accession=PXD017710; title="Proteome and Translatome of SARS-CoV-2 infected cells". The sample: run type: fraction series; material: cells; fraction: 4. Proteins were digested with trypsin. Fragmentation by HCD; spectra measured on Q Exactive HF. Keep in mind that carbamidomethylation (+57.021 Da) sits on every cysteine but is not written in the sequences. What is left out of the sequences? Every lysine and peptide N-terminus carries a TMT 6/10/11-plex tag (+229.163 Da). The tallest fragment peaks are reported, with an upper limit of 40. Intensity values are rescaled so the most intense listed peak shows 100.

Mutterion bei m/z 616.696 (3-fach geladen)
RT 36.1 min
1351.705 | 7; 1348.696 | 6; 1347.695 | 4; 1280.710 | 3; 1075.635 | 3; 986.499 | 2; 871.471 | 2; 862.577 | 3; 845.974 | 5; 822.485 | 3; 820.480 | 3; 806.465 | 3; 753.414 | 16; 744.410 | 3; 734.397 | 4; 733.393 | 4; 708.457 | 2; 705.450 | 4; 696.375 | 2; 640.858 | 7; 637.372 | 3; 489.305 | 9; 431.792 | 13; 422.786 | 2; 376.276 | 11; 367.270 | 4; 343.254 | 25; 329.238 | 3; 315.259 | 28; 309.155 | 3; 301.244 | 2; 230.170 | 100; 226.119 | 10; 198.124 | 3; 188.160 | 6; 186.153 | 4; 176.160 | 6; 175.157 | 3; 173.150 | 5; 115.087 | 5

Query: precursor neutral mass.
Neutral mass: 1847.066 Da; formula: (m/z − 1.00728) × 3.

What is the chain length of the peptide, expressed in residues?
The peptide has 10 residues.

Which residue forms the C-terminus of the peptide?
K (lysine).

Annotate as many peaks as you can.
230.170 [whole tag]; 315.259 [a1]; 343.254 [b1]; 367.270 [y2^2]; 376.276 [y1]; 422.786 [y3-18^2]; 431.792 [y3^2]; 489.305 [y4^2]; 640.858 [y7^2]; 696.375 [y8-17^2]; 744.410 [y9-18^2]; 753.414 [y9^2]; 862.577 [y3]; 871.471 [b6]; 986.499 [b7]; 1280.710 [y7]

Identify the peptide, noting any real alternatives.
LPQTSDDEKK (0.99)